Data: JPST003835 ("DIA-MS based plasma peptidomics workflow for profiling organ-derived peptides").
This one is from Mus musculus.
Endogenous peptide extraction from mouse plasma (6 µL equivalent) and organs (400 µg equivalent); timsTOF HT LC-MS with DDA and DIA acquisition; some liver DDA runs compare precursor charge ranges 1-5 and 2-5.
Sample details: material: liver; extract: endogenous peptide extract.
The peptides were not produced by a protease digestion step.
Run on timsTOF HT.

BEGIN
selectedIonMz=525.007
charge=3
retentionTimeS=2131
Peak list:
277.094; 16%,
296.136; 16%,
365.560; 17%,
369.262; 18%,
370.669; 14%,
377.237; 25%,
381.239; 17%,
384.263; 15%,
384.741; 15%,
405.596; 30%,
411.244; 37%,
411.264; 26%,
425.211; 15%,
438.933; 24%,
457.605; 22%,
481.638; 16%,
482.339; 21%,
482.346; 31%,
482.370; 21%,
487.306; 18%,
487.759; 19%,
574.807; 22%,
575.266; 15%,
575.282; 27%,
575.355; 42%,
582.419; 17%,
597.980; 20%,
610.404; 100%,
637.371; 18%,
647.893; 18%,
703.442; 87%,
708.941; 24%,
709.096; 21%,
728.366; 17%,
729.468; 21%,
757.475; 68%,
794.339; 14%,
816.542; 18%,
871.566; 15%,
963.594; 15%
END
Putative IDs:
1. RVLIQFLKSSRLI (99%)
Modifications: none; Formula: C73H129N21O17; Share of listed intensity explained: 41%; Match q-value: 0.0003; From protein: Tyrosine-protein phosphatase non-receptor type 21 (Ptpn21, Q62136); Residues: 1164-1176; Species: Mus musculus
Marked peaks: [(369.262, "b_3"), (384.263, "y_3-NH3"), (482.346, "b_4"), (575.355, "y_5"), (610.404, "b_5"), (703.442, "y_6"), (708.941, "y_12^2"), (757.475, "b_6"), (816.542, "y_7"), (963.594, "y_8")]